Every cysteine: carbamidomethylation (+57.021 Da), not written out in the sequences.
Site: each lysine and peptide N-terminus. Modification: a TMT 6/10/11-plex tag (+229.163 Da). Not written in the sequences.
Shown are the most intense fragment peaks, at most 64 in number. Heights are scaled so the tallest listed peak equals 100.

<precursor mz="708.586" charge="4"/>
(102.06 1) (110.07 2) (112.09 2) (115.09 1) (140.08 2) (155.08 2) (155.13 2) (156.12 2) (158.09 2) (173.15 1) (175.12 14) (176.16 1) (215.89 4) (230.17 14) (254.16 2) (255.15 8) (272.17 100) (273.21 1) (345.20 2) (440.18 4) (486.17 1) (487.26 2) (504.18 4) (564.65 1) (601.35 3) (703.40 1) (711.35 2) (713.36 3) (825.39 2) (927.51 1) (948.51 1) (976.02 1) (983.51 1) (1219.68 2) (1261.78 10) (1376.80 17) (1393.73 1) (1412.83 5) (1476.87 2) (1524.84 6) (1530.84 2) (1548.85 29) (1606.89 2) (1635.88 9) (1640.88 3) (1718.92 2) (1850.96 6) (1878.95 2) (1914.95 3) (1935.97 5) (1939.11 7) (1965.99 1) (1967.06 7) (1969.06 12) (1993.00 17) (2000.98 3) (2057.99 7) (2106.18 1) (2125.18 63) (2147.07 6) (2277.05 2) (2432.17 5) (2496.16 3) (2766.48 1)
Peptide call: DSKKDDGDSM[Oxidation]CGGPGM[Oxidation]SDPR [0.85]; other [0.15]
Calculated mass: 2830.3140 Da
Matched intensity: 59%
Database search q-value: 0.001
Source protein: CLIP-associating protein 2 (CLASP2, O75122)
Neutral mass: 2830.315 Da
Order not fixed by the main ion series: S2-D5, G7-D8, M10-D18
Identified fragments:
(102.06 1) [?] (110.07 2) [?] (112.09 2) [R-NH3 immonium] (115.09 1) [?] (140.08 2) [?] (155.08 2) [GP internal] (155.13 2) [?] (156.12 2) [?] (158.09 2) [y1-NH3] (173.15 1) [?] (175.12 14) [y1] (176.16 1) [?] (215.89 4) [?] (230.17 14) [whole tag] (254.16 2) [y2-H2O] (255.15 8) [y2-NH3] (272.17 100) [y2] (273.21 1) [?] (345.20 2) [b1] (440.18 4) [?] (486.17 1) [?] (487.26 2) [?] (504.18 4) [PGM[Oxidation]SD internal] (564.65 1) [?] (601.35 3) [?] (703.40 1) [?] (711.35 2) [y7-CH4SO] (713.36 3) [?] (825.39 2) [y9-CH4SO] (927.51 1) [?] (948.51 1) [?] (976.02 1) [?] (983.51 1) [?] (1219.68 2) [?] (1261.78 10) [b5] (1376.80 17) [b6] (1393.73 1) [?] (1412.83 5) [?] (1476.87 2) [?] (1524.84 6) [?] (1530.84 2) [b8-H2O] (1548.85 29) [b8] (1606.89 2) [?] (1635.88 9) [b9] (1640.88 3) [?] (1718.92 2) [b10-CH4SO] (1850.96 6) [?] (1878.95 2) [b11-CH4SO] (1914.95 3) [?] (1935.97 5) [b12-CH4SO] (1939.11 7) [?] (1965.99 1) [?] (1967.06 7) [?] (1969.06 12) [?] (1993.00 17) [b13-CH4SO] (2000.98 3) [?] (2057.99 7) [?] (2106.18 1) [?] (2125.18 63) [?] (2147.07 6) [b15-CH4SO] (2277.05 2) [?] (2432.17 5) [?] (2496.16 3) [b18-CH4SO] (2766.48 1) [?]

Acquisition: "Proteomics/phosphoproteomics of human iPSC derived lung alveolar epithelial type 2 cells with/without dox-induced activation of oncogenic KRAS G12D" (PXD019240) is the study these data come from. Derived from Homo sapiens. Experimental condition: strain: iPSC line with NKX2-1 GFP and SFTPC tdTomato reporters; material: iPSC-derived alveolar epithelial type 2 cells; genotype: doxycycline-inducible KRAS G12D in AAVS1; extract: whole proteome; tmt mix: doxycycline vs vehicle. Digestion was done with trypsin. The mass spectrometer used for acquisition was Q Exactive HF-X. These are deconvoluted peaks, so an ion of higher charge, the precursor included, can appear at its 1+ m/z.